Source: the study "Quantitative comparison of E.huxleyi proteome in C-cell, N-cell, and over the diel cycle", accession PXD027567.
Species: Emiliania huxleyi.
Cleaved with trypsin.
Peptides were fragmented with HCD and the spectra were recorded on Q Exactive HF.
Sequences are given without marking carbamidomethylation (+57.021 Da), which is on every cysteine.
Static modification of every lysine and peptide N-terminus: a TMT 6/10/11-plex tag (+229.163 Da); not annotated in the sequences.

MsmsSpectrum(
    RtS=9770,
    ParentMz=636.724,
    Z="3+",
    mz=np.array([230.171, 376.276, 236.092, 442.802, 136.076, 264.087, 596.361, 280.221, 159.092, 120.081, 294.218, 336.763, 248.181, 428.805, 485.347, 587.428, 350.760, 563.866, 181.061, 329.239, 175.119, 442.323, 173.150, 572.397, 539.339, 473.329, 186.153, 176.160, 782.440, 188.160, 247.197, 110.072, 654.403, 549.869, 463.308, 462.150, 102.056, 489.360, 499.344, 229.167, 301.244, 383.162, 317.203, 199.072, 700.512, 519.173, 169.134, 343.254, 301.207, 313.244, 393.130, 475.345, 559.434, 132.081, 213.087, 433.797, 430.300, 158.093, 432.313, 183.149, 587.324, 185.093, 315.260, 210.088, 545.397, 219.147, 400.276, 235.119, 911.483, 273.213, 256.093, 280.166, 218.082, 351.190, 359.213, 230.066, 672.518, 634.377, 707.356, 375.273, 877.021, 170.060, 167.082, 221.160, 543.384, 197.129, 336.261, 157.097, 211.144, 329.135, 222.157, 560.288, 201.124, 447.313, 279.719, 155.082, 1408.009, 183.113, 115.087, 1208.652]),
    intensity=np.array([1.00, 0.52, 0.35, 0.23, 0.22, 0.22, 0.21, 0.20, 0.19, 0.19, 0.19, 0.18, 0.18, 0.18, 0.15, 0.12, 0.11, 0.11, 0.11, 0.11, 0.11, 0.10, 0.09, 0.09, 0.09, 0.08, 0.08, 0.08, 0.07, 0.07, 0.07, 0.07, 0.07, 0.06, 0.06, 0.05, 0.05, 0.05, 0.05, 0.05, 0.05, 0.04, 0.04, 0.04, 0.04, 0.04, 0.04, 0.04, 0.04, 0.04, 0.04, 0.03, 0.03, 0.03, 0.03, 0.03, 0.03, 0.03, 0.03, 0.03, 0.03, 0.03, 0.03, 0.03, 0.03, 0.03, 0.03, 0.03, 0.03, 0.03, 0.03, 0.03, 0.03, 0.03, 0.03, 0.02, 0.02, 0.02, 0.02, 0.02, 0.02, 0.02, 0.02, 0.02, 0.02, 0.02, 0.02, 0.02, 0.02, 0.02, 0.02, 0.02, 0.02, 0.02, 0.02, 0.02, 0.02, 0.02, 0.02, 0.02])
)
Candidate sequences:
* KLPSLEWGYK, 0.99
Formula: C83[13C]12H149N16[15N]3O21 | Theoretical neutral mass: 1907.1489 Da | Matched intensity: 42% | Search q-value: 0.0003 | Species: Emiliania huxleyi | Neutral mass: 1907.150 Da | Order not fixed by the main ion series: P3-S4
Matched peaks:
E immonium: 102.06
Y immonium: 136.08
W immonium: 159.09
whole tag: 230.17
b1++: 294.22
b2++: 350.76
y1: 376.28
b4-H2O++: 433.80
b4++: 442.80
b5++: 499.34
y2: 539.34
a1: 559.43
b6++: 563.87
b1: 587.43
y3: 596.36
a2: 672.52
b2: 700.51
y4: 782.44
y5: 911.48
y8: 1208.65